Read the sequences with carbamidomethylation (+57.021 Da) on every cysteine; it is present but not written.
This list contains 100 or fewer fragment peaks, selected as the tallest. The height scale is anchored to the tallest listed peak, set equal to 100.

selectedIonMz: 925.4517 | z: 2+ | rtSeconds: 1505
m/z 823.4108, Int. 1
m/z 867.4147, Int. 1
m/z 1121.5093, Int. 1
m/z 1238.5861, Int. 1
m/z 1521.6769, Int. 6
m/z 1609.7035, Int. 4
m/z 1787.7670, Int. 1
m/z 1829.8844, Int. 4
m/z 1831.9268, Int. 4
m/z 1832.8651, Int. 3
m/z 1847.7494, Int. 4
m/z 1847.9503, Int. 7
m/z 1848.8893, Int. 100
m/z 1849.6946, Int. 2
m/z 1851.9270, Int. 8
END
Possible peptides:
1. LKSPATMGADCAVGTSQR	low, 60%
2. other	low, 40%
Observed mass: 1848.889 Da
Fragment assignments:
1121.5093,y11+
1521.6769,y15+

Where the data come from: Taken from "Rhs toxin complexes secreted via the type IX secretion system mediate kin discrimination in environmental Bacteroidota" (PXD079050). Species of origin: Chryseobacterium nematophagum. Sample conditions: material: culture supernatant (secreted proteins); time: overnight culture; extract: TCA precipitation. Enzyme: trypsin. Mass spectrometer: timsTOF HT.